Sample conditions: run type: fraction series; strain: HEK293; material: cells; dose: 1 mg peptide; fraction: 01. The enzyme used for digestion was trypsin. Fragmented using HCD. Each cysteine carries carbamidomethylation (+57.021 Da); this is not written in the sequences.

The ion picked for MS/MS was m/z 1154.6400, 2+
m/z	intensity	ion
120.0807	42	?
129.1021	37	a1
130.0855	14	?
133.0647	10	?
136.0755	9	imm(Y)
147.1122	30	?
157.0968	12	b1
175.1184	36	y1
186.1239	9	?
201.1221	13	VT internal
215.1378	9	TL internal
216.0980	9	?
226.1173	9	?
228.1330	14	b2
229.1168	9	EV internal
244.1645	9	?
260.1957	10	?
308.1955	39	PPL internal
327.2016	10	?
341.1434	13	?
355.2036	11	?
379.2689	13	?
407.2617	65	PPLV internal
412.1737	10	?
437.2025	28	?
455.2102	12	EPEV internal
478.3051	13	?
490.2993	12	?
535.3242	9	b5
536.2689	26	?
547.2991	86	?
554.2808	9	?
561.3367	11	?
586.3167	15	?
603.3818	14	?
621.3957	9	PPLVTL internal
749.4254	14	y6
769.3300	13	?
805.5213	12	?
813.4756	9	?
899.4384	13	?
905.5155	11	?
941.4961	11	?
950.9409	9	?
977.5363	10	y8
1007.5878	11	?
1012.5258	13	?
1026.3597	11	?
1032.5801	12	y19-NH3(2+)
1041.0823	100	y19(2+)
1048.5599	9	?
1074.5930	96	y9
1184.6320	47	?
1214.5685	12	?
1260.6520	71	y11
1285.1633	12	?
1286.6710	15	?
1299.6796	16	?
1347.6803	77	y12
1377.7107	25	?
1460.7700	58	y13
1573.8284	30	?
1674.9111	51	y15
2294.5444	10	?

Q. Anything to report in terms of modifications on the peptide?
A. Yes. Mods: carbamylation on the N-terminus.

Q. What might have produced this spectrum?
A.
1. [Carbamyl]-LAPPLVTLLSGEPEVQYVALR, 99%

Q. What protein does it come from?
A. AP-2 complex subunit beta (AP2B1, P63010), residues 284 to 304.

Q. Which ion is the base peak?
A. Assignment for m/z 1041.0823: y19(2+), i.e. the last 19 residues (PPLVTLLSGEPEVQYVALR), charge 2+.

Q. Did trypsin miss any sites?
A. Count: 0.